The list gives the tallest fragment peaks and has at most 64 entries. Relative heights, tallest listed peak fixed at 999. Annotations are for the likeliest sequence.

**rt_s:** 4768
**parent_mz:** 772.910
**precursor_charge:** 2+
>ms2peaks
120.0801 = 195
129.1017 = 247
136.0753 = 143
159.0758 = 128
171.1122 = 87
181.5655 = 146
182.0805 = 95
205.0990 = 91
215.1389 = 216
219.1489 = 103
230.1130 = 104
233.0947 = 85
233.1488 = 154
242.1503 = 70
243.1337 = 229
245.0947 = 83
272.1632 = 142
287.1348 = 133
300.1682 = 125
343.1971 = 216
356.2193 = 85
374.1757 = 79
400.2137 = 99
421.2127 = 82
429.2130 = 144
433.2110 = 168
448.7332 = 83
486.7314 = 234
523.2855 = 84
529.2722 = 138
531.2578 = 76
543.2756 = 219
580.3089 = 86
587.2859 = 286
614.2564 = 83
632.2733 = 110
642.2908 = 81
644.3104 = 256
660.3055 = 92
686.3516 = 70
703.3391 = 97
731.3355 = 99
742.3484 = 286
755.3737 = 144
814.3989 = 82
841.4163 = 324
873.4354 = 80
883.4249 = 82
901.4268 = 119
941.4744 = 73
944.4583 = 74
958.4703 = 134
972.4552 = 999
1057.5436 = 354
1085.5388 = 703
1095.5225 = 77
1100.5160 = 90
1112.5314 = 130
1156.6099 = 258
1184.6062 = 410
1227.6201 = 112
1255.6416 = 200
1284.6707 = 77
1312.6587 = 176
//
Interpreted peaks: 159.0758 is b2, 171.1122 is internal VA, 215.1389 is y2-H2O, 230.1130 is internal AGT, 233.1488 is y2, 272.1632 is y3-H2O, 343.1971 is y4-H2O, 421.2127 is b8++, 486.7314 is b9++, 543.2756 is b10++, 742.3484 is b7, 841.4163 is b8, 944.4583 is a9, 972.4552 is b9, 1057.5436 is a10, 1085.5388 is b10, 1156.6099 is a11, 1184.6062 is b11, 1255.6416 is b12, 1284.6707 is a13, 1312.6587 is b13
Peptide candidates: {"ASPRQSDVMIVAGTL": "very strong, 99%"}
Monoisotopic mass: 1543.8028 Da
Intensity explained: 52%
Bond coverage: 8 of 14
Protein: NADH dehydrogenase [ubiquinone] iron-sulfur protein 7, mitochondrial (NDUFS7, O75251)
Measured neutral mass: 1543.805 Da
Stretches of unproven order: A1-S2, P3-D7, T14-L15

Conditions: organism=Homo sapiens. Digestion enzyme: chymotrypsin. These are HCD spectra acquired on Orbitrap Eclipse.